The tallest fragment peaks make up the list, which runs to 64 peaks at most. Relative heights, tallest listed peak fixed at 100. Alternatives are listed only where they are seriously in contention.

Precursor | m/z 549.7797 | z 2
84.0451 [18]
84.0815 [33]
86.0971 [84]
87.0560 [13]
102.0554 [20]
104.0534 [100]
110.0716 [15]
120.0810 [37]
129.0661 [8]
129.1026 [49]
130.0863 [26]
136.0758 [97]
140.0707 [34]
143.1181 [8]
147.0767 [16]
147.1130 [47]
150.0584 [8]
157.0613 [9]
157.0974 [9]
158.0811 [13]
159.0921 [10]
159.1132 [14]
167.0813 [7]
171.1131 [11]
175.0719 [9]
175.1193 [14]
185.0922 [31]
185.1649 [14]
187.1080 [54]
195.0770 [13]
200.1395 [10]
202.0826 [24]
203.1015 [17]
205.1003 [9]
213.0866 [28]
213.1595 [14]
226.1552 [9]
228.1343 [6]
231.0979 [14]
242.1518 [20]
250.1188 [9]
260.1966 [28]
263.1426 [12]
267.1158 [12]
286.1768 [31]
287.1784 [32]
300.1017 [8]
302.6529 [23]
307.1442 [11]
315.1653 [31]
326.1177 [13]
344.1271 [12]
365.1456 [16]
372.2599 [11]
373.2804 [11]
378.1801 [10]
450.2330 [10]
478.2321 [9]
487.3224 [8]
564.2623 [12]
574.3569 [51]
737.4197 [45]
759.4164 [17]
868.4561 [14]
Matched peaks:
84.05 → imm(E-H2O)
84.08 → imm(K-NH3)
86.10 → imm(L/I)
87.06 → imm(N)
102.06 → a1
104.05 → imm(M)
129.10 → y1-H2O
130.09 → y1-NH3
136.08 → imm(Y)
147.11 → y1
200.14 → int. NI-CO
202.08 → int. SN
203.10 → a2
213.09 → b2-H2O
228.13 → int. NI
231.10 → b2
260.20 → y2
315.17 → int. SNI
344.13 → b3-H2O
365.15 → int. YSN
373.28 → y3
478.23 → int. YSNI
487.32 → y4
574.36 → y5
737.42 → y6
868.46 → y7
Ranked matches:
- ETMYSNILK (confidence 99%)
Modifications: none
Elemental formula: C48H79N11O16S
Calculated monoisotopic mass: 1097.5427 Da
Precursor mass error: +2.0 ppm
Intensity explained: 57%
Bond coverage: 7 of 8
Source protein: Mitochondrial carrier 2 (EmuJ_000505100, A0A068Y6G6)
Position in protein: 162-170
Protein's organism: Echinococcus multilocularis
Neutral mass: 1097.545 Da
Order not fixed by the main ion series: E1-T2

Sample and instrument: In terms of species, the sample is from Echinococcus multilocularis. Experimental condition: material: metacestode vesicle tissue; method: nanoLC C18, Q Exactive, data-dependent label-free. Digest: trypsin. The data were collected using HCD fragmentation.